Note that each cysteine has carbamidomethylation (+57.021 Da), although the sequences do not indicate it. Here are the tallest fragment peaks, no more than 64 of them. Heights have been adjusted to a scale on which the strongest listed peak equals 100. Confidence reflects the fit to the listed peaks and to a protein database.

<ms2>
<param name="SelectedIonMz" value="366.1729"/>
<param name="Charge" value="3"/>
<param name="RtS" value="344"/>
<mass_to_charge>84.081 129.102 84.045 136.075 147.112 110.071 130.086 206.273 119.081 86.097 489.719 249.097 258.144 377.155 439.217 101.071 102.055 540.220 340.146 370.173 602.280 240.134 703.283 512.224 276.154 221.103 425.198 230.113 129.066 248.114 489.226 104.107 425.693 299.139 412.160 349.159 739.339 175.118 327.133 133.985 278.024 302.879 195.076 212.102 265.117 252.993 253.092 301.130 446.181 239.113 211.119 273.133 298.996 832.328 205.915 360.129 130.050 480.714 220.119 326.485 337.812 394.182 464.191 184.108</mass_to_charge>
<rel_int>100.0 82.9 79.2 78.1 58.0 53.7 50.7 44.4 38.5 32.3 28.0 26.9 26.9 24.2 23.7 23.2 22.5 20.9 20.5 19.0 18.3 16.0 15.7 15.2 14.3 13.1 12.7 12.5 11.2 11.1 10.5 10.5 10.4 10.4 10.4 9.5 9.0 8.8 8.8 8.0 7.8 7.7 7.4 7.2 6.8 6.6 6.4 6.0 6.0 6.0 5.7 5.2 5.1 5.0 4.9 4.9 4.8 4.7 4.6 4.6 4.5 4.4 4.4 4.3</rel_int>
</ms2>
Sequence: TQQHYYEK
Est. probability: 0.99
Other candidates: -
Bond coverage: 6 of 7
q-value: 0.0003
Measured neutral mass: 1095.497 Da
Peaks accounted for: imm. E-18 at 84.05, imm. K-17 at 84.08, imm. Q at 101.07, imm. E at 102.06, imm. H at 110.07, y1-18 at 129.10, y1-17 at 130.09, imm. Y at 136.08, y1 at 147.11, b2-18 at 212.10, b2 at 230.11, b4-18(2+) at 239.11, y2-18 at 258.14, y2 at 276.15, y5(2+) at 370.17, QQH internal at 394.18, y6-18(2+) at 425.20, y6-17(2+) at 425.69, y3 at 439.22, HYY internal at 464.19, y7-18(2+) at 489.23, y7-17(2+) at 489.72, y4 at 602.28, y5 at 739.34

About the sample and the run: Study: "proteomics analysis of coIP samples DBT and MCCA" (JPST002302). Sampled organism(s): Mus musculus. The sample: genotype: wild type; treatment: IgG control pull-down. Proteins were subjected to digestion with trypsin. Peptides were fragmented with HCD and the spectra were recorded on Q Exactive.